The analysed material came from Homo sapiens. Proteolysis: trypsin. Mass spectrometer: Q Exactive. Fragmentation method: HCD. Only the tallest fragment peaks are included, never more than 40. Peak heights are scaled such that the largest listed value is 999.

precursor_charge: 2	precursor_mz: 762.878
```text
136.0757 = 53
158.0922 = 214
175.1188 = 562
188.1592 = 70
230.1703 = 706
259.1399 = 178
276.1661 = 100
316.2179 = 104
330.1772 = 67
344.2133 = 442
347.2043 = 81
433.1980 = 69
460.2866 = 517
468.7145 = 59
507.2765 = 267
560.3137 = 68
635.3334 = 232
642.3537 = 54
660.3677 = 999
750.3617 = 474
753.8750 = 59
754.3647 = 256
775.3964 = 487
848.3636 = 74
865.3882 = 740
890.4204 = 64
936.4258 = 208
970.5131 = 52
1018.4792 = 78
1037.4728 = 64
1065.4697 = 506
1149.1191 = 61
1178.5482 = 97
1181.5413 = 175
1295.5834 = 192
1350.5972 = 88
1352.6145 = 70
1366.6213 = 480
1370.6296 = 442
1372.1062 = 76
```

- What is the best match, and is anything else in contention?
  1) (+229.16)-NYQDDAELATR (99%)

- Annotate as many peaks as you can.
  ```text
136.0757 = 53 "Y immonium"
158.0922 = 214 "y1-NH3"
175.1188 = 562 "y1"
188.1592 = 70 "?"
230.1703 = 706 "whole tag"
259.1399 = 178 "y2-NH3"
276.1661 = 100 "y2"
316.2179 = 104 "a1"
330.1772 = 67 "y3-NH3"
344.2133 = 442 "b1"
347.2043 = 81 "y3"
433.1980 = 69 "?"
460.2866 = 517 "y4"
468.7145 = 59 "?"
507.2765 = 267 "b2"
560.3137 = 68 "?"
635.3334 = 232 "b3"
642.3537 = 54 "y6-H2O"
660.3677 = 999 "y6"
750.3617 = 474 "b4"
753.8750 = 59 "prec-H2O^2+"
754.3647 = 256 "prec-NH3^2+"
775.3964 = 487 "y7"
848.3636 = 74 "b5-NH3"
865.3882 = 740 "b5"
890.4204 = 64 "y8"
936.4258 = 208 "b6"
970.5131 = 52 "?"
1018.4792 = 78 "y9"
1037.4728 = 64 "a7"
1065.4697 = 506 "b7"
1149.1191 = 61 "?"
1178.5482 = 97 "b8"
1181.5413 = 175 "y10"
1295.5834 = 192 "?"
1350.5972 = 88 "?"
1352.6145 = 70 "?"
1366.6213 = 480 "?"
1370.6296 = 442 "?"
1372.1062 = 76 "?"
```

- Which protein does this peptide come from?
  Junction plakoglobin (JUP, P14923), residues 132 to 142 (shared; other genes: 1).

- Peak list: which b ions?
  b1, b2, b3, b4, b5, b6, b7 and b8.